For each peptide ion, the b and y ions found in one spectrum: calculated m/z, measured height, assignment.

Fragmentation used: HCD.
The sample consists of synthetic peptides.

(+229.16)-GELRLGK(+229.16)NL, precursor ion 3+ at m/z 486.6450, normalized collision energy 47
132.102 3 y1
246.145 3 y2
287.192 30 b1
343.213 14 b4++
416.234 100 b2
428.266 3 b6++
465.308 7 y6++
521.850 6 y7++
529.318 29 b3
603.403 4 y3
660.424 19 y4
685.419 1 b4
773.508 8 y5
855.525 9 b6

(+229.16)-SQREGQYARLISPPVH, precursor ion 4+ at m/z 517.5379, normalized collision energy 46
156.077 100 y1
255.145 3 y2
301.185 3 b3++
317.202 6 b1
352.198 3 y3
365.706 2 b4++
394.217 3 b5++
435.900 54 b9+++
445.261 5 b2
449.251 4 y4
458.246 9 b6++
473.595 10 b10+++
511.290 7 b11+++
539.778 8 b7++
540.300 21 b12+++
572.651 6 b13+++
575.296 12 b8++
584.316 8 y15+++
605.002 4 b14+++
638.025 1 b15+++
653.347 5 b9++
709.889 3 b10++
766.431 3 b11++
787.426 4 b5
809.947 2 b12++

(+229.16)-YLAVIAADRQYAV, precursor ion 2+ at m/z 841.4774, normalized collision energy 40
118.086 2 y1
189.123 4 y2
352.187 1 y3
393.234 100 b1
506.318 63 b2
577.355 85 b3
601.858 11 b9++
636.346 56 y5
665.888 2 b10++
676.423 78 b4
747.419 2 b11++
751.373 4 y6
782.938 2 b12++
789.507 35 b5
822.410 6 y7
860.544 21 b6
893.448 12 y8
931.581 5 b7
1006.532 16 y9
1046.608 10 b8
1105.600 10 y10
1176.637 17 y11
1289.721 12 y12

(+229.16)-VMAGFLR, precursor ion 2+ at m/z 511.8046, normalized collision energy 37
175.119 100 y1
288.203 5 y2
329.239 31 b1
435.271 2 y3
460.279 13 b2
492.293 5 y4
531.316 11 b3
563.330 8 y5
588.338 43 b4
694.370 20 y6
735.406 37 b5
848.490 8 b6

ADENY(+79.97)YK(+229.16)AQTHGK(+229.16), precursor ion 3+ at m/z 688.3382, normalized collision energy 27
285.682 83 y3++
336.206 62 y4++
376.276 22 y1
400.235 21 y5++
433.297 100 y2
435.753 17 y6++
570.356 71 y3
597.258 24 b7++
614.382 38 y7++
632.776 12 b8++
671.404 72 y4
673.187 23 b5
695.914 77 y8++
696.805 23 b9++
747.329 22 b10++
815.859 33 b11++
870.500 21 y6
874.450 15 y10++

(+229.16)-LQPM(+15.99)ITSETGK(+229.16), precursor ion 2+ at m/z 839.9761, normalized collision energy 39
343.254 88 b1
376.276 13 y1
433.297 20 y2
471.313 100 b2
534.345 24 y3
568.366 2 b3
663.387 14 y4
715.401 3 b4
750.419 23 y5
851.467 24 y6
964.551 8 y7
1208.639 3 y9

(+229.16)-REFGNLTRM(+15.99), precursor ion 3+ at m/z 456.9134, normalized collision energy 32
166.053 21 y1
193.639 21 b1++
258.161 43 b2++
322.154 7 y2
360.206 21 b4++
417.227 100 b5++
423.202 29 y3
473.769 57 b6++
524.293 71 b7++
536.286 21 y4
602.343 7 b8++
650.329 7 y5
719.404 7 b4
833.447 21 b5

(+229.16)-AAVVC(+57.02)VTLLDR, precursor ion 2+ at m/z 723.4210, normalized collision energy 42
175.119 100 y1
290.146 6 y2
301.207 38 b1
372.244 51 b2
403.230 5 y3
471.313 48 b3
516.314 5 y4
570.381 41 b4
617.362 6 y5
716.430 3 y6
730.412 30 b5
829.480 9 b6
876.461 8 y7
930.528 9 b7
975.529 9 y8
1043.612 1 b8
1074.598 5 y9
1145.635 7 y10

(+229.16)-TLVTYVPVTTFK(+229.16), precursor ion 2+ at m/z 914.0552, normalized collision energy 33
331.218 26 b1
376.276 23 y1
444.302 43 b2
523.344 14 y2
543.370 49 b3
624.392 13 y3
644.418 32 b4
692.408 1 y10++
725.440 16 y4
807.481 41 b5
824.508 2 y5
906.550 63 b6
921.561 100 y6
1020.629 14 y7
1102.671 3 b8
1183.692 8 y8
1203.719 2 b9
1284.740 13 y9
1383.808 4 y10
1496.893 2 y11